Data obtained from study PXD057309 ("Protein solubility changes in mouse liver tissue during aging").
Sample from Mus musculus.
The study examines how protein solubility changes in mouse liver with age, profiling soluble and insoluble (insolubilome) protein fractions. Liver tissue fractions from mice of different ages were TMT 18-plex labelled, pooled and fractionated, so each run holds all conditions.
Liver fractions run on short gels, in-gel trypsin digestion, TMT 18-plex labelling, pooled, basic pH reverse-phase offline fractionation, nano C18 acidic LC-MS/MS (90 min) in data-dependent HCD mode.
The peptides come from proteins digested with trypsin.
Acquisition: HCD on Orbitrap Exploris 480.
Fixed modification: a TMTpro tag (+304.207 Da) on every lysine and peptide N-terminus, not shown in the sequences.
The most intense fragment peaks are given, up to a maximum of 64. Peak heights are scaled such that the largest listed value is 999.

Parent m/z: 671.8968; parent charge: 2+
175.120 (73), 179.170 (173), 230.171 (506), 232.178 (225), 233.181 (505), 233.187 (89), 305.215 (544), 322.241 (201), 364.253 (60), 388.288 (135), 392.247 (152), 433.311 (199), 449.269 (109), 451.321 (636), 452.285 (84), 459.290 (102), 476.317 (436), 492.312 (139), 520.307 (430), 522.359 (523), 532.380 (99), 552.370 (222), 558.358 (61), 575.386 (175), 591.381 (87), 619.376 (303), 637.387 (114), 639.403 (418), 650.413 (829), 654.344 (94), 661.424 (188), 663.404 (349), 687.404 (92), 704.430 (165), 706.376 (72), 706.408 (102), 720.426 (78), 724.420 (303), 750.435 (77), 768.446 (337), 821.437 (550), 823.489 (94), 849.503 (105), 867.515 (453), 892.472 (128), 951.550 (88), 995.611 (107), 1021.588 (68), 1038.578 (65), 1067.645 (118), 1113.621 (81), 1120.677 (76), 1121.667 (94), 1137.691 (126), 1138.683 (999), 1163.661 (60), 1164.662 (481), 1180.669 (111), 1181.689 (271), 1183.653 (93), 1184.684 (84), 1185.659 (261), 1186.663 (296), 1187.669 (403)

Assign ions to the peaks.
y1 = 451.321; y2 = 522.359; y3 = 637.387; y4 = 724.420; y5 = 823.489; y7 = 951.550; b1 = 392.247; b2 = 449.269; b3 = 520.307; b4 = 619.376; b5 = 706.408; b6 = 821.437; b7 = 892.472; y1-H2O = 433.311; a1 = 364.253; a3 = 492.312; a4 = 591.381; tag ion = 305.215

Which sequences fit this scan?
#1 SGAVSDAK, probability 0.99